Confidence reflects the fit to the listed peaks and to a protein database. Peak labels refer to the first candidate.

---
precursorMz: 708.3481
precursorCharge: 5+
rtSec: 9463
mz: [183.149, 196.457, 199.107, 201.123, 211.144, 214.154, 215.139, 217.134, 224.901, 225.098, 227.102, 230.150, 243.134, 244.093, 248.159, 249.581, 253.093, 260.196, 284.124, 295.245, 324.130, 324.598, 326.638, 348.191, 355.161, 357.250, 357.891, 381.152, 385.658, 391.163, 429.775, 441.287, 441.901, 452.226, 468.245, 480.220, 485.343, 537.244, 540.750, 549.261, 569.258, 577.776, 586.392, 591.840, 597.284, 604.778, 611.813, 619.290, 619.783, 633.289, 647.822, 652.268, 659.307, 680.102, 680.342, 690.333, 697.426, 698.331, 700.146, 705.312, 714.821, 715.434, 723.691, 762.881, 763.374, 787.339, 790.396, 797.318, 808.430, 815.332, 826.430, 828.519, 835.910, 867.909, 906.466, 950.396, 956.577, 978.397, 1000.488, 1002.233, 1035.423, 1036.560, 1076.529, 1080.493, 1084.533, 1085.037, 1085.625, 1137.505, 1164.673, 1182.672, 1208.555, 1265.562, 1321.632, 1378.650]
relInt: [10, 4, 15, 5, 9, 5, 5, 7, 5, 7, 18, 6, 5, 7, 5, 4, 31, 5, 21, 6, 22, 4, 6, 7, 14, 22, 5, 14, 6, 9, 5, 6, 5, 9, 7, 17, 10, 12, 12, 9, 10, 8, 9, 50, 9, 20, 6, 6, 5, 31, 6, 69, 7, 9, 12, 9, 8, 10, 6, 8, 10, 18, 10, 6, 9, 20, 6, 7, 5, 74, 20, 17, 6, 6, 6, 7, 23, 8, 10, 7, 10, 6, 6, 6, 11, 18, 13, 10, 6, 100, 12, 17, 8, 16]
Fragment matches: 183.15 = int IP-CO, 199.11 = int PE-CO, 211.14 = int IP, 215.14 = int LE-CO, 225.10 = a2, 227.10 = int PE, 230.15 = int TK, 243.13 = int LE, 244.09 = int DQ, 253.09 = b2, 260.20 = y2, 284.12 = int PEG, 324.13 = b3, 326.64 = b7++, 355.16 = int PEGA, 357.25 = y3, 381.15 = b4, 391.16 = int FDQ, 452.23 = a5, 468.25 = int QIPE, 480.22 = b5, 485.34 = y4, 537.24 = b6, 586.39 = y5, 591.84 = y11++, 597.28 = int PEGALE, 652.27 = b7, 697.43 = y6-H2O, 705.31 = int PFDAHH, 715.43 = y6, 787.34 = a8, 797.32 = b8-H2O, 815.33 = b8, 828.52 = y7, 950.40 = a9, 956.58 = y9, 978.40 = b9, 1035.42 = b10, 1085.63 = y10, 1182.67 = y11
First choice: DHAGVGDYYGPFDAHHIFDQIPEGALETKPLK - 99%
PTMs: none
Elemental formula: C162H233N41O49
Error: +1.1 ppm
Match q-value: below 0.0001
From protein: Sulfate adenylyltransferase (sat, Q8KE30)
Protein positions: 294-325
Species: Chlorobaculum tepidum
Order not shown by the fragments: D1-H2, P11-I21, G24-A25, L31-K32

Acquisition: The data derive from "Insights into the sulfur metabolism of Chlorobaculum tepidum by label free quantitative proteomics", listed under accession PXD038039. Material from Chlorobaculum tepidum TLS was analysed. Recorded for this sample: material: whole cell lysate; time: 20 hours post incubation. The peptides result from digestion with trypsin. The spectra were recorded with HCD fragmentation.